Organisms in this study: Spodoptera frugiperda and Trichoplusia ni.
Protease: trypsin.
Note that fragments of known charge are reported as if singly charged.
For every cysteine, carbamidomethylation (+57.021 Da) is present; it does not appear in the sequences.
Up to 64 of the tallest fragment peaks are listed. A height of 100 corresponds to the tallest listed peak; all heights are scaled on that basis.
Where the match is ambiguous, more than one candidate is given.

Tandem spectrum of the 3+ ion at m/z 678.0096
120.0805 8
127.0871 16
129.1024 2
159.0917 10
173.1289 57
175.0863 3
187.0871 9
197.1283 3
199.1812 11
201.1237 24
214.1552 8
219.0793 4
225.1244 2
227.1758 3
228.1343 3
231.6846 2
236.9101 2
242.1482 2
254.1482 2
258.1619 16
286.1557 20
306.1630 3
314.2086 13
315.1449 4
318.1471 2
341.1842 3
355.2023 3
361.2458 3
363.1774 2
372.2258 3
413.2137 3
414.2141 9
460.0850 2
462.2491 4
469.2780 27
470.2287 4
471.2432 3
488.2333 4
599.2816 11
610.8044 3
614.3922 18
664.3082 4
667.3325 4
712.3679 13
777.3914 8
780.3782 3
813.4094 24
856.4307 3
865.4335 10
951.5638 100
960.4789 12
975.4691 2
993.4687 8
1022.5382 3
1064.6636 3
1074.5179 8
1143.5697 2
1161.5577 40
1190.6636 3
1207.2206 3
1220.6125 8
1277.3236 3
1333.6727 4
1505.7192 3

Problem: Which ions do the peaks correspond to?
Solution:
413.2137: y3
470.2287: y4
599.2816: y5
712.3679: y6
813.4094: y7
960.4789: y8
1074.5179: y9
1161.5577: y10
1505.7192: y14
286.1557: b2
414.2141: b3
129.1024: y1-H2O
865.4335: y16-NH3 2+
258.1619: a2
120.0805: F immonium
159.0917: W immonium

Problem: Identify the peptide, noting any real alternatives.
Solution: VWQLGSSISNFTLEGHEK - confident, 99%

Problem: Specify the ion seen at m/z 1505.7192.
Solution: The peak at m/z 1505.7192 belongs to y14, i.e. the last 14 residues (GSSISNFTLEGHEK), charge 1+.

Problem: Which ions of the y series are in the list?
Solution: y3, y4, y5, y6, y7, y8, y9, y10 and y14.

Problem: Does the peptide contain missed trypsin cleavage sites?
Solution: No, none.

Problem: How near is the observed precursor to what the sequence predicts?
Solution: The error is +0.4 ppm relative to the theoretical m/z of 678.0093.